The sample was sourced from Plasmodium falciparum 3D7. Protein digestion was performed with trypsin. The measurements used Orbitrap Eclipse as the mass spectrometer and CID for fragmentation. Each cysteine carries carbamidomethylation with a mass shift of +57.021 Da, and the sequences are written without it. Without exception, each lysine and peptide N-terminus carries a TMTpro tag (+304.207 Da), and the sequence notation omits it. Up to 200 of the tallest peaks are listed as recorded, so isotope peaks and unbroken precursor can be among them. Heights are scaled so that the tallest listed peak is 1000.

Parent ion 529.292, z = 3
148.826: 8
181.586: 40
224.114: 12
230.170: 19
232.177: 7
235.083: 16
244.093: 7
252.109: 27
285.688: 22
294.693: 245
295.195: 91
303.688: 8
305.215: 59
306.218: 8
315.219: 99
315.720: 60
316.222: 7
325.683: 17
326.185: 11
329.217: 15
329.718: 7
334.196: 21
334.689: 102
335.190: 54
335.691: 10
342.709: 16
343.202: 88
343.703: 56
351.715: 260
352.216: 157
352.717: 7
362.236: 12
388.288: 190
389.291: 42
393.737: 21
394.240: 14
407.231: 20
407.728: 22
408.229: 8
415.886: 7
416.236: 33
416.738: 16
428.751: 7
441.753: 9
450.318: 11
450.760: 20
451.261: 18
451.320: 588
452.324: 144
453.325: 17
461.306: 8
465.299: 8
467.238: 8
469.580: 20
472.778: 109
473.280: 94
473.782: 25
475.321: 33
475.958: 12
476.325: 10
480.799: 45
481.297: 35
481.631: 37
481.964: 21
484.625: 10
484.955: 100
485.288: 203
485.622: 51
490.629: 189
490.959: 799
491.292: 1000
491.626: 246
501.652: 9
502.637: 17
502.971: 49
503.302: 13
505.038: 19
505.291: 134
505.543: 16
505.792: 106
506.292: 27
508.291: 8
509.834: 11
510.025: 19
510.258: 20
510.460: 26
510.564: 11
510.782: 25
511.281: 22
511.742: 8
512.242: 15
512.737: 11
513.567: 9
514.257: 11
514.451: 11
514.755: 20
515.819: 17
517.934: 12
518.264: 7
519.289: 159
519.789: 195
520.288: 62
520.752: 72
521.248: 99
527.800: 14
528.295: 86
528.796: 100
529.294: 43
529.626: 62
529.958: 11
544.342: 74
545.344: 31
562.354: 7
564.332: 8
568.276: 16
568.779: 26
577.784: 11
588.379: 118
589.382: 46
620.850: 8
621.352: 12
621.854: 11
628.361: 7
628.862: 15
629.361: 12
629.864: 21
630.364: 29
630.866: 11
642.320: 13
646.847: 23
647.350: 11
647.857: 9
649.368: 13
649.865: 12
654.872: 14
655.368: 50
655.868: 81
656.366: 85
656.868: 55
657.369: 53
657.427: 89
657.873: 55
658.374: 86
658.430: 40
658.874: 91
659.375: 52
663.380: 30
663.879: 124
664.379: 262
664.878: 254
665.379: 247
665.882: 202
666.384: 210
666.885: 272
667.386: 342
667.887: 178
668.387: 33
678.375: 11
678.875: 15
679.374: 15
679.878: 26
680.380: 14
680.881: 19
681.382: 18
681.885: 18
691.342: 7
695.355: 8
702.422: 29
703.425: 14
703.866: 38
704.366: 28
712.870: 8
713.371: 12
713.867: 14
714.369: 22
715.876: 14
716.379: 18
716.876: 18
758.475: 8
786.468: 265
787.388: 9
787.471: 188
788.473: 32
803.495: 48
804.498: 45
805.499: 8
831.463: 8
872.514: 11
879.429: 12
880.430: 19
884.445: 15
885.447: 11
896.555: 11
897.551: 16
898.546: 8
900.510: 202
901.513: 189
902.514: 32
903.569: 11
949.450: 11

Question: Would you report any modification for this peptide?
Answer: Yes, report phosphorylation on S3.

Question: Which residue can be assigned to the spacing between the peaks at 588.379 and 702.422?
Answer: Gap 114.043: asparagine (N), residue mass 114.043.

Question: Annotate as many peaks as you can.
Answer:
  451.320 y1
  588.379 y2
  294.693 y2++
  702.422 y3
  351.715 y3++
  831.463 y4
  416.236 y4++
  472.778 y5++
  362.236 b1
  475.321 b2
  642.320 b3
  884.445 b5
  568.276 b7++
  343.202 y3-NH3++
  407.231 y4-H2O++
  544.342 b3-H3PO4
  657.427 b4-H3PO4
  786.468 b5-H3PO4
  900.510 b6-H3PO4
  519.289 b7-H3PO4++
  529.294 precursor+++
  305.215 whole tag
  295.195 y2++ M+1
  306.218 whole tag M+1
  343.703 y3-NH3++ M+1
  352.216 y3++ M+1
  352.717 y3++ M+2
  416.738 y4++ M+1
  452.324 y1 M+1
  453.325 y1 M+2
  473.280 y5++ M+1
  473.782 y5++ M+2
  476.325 b2 M+1
  519.789 b7-H3PO4++ M+1
  520.288 b7-H3PO4++ M+2
  529.626 precursor+++ M+1
  529.958 precursor+++ M+2
  545.344 b3-H3PO4 M+1
  589.382 y2 M+1
  658.430 b4-H3PO4 M+1
  703.425 y3 M+1
  787.471 b5-H3PO4 M+1
  788.473 b5-H3PO4 M+2
  885.447 b5 M+1
  901.513 b6-H3PO4 M+1
  902.514 b6-H3PO4 M+2

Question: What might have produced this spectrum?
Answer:
1. GLS[Phospho]LENHK (confidence 0.99)

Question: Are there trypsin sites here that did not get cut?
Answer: None were missed.

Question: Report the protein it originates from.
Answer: Bromodomain protein, putative (PF3D7_0110500, Q8I240), residues 984 to 991.

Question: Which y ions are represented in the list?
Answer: y1, y2, y3, y4 and y5.